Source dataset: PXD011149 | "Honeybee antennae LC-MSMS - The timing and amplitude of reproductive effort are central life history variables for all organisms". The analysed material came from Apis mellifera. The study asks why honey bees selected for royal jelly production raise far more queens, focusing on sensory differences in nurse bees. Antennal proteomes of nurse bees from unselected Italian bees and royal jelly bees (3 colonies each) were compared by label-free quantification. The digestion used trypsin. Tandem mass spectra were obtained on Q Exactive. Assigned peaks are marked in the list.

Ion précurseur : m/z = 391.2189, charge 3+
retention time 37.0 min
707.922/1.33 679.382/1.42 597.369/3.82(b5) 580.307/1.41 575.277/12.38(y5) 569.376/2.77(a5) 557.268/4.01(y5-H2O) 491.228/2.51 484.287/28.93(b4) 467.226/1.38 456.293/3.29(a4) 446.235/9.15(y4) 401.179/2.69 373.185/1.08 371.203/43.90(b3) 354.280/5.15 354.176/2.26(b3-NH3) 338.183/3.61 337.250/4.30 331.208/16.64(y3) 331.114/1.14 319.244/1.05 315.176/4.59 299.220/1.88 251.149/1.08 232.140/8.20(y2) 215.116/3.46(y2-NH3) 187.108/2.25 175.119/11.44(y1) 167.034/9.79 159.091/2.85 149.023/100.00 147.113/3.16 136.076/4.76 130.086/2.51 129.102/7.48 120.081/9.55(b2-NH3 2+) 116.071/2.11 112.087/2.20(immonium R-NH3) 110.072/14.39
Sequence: RVDLIEDVGR
Probability correct: 99%
Formula: C49H86N16O17; Calculated mass: 1170.6357 Da; Mass error: -0.7 ppm; Share of listed intensity explained: 47%; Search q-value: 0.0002; Protein match: Indole-3-acetaldehyde oxidase (LOC724933, A0A7M7IGD2); Order not fixed by the main ion series: R1-D3